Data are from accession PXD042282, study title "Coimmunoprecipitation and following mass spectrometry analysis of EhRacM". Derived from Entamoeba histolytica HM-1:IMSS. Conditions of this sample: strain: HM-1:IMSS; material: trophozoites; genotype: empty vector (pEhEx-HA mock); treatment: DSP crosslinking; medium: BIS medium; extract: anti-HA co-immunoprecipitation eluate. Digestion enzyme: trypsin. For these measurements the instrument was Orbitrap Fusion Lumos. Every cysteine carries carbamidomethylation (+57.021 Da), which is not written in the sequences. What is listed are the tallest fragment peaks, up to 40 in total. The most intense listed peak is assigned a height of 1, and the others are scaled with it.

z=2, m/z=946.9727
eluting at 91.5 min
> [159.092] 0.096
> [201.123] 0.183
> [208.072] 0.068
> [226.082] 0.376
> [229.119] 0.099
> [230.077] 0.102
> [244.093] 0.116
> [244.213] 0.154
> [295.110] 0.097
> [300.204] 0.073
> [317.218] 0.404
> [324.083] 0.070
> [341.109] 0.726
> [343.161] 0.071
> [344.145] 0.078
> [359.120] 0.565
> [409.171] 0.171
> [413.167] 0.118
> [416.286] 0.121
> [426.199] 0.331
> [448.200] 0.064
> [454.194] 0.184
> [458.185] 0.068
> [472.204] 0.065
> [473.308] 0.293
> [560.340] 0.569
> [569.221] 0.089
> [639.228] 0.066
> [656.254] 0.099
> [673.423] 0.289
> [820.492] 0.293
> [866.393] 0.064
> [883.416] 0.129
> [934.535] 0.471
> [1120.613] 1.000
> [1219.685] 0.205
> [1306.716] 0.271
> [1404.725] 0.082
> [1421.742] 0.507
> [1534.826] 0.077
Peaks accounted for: 317.218 [y3 +GLK]; 416.286 [y4 +V]; 473.308 [y5 +G]; 560.340 [y6 +S]; 673.423 [y7 +L]; 820.492 [y8 +F]; 934.535 [y9 +N]; 1120.613 [y10 +W]; 1219.685 [y11 +V]; 1306.716 [y12 +S]; 1421.742 [y13 +D]; 1534.826 [y14 +I]; 244.093 [b2 +EN]; 359.120 [b3 +D]; 472.204 [b4 +I]; 1404.725 [y13-NH3]; 226.082 [b2-H2O]; 341.109 [b3-H2O]; 454.194 [b4-H2O]; 569.221 [b5-H2O]; 656.254 [b6-H2O]; 201.123 [LS internal]; 229.119 [DI internal]; 230.077 [ND internal]; 343.161 [NDI internal]; 344.145 [DID internal]; 448.200 [WNF internal]; 458.185 [NDID internal]; 159.092 [imm W]
Proposed sequence: ENDIDSVWNFLSGVGLK
Match confidence: almost certain
Close rivals: none in contention
Modifications: none | Chemical formula: C85H129N21O28 | Calculated mass: 1891.9316 Da | Precursor error: -0.4 ppm | Intensity explained: 85% | Bonds covered: 13 of 16 | Neutral mass: 1891.931 Da